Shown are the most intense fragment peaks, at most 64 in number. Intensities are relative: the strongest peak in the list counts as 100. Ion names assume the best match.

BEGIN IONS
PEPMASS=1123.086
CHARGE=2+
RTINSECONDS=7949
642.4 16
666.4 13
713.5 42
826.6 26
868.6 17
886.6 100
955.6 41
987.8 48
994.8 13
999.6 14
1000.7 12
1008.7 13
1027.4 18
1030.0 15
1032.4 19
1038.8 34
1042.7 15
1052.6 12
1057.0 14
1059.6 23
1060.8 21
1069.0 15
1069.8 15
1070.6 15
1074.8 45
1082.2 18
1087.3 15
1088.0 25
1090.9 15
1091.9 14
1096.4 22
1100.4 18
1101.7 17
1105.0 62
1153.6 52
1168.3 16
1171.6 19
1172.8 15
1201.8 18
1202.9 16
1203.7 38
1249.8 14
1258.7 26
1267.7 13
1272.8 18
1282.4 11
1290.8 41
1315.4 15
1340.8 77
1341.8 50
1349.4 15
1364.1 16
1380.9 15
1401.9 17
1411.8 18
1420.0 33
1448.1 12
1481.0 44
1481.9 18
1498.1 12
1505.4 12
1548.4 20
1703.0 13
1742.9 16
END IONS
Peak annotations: 642.4 is b5, 713.5 is b6, 826.6 is b7, 886.6 is y8, 955.6 is b8, 987.8 is y9, 1042.7 is b9, 1074.8 is y10, 1153.6 is b10-H2O, 1171.6 is b10, 1172.8 is b10 isotope, 1203.7 is y11, 1258.7 is b11, 1272.8 is y12-H2O, 1290.8 is y12, 1420.0 is y13, 1703.0 is y16
Leading candidate: (cam)-VAWEVALESESTPTSLVLTR
Assignment confidence: low
Alternatives: none close
Measured neutral mass: 2244.157 Da

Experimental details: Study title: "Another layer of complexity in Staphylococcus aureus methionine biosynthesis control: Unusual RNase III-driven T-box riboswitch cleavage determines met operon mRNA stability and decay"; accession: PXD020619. Species of origin: Staphylococcus aureus subsp. aureus str. Newman. The sample: strain: Newman; material: cells; medium: chemically defined medium without methionine; treatment: methionine addition after methionine deprivation; dose: 10 mM methionine; time: 240 min after methionine addition; method: Orbitrap Elite, label-free. The peptides come from proteins digested with trypsin. Peptides were fragmented with CID. Low-resolution MS/MS; allow 0.5 m/z on fragment masses.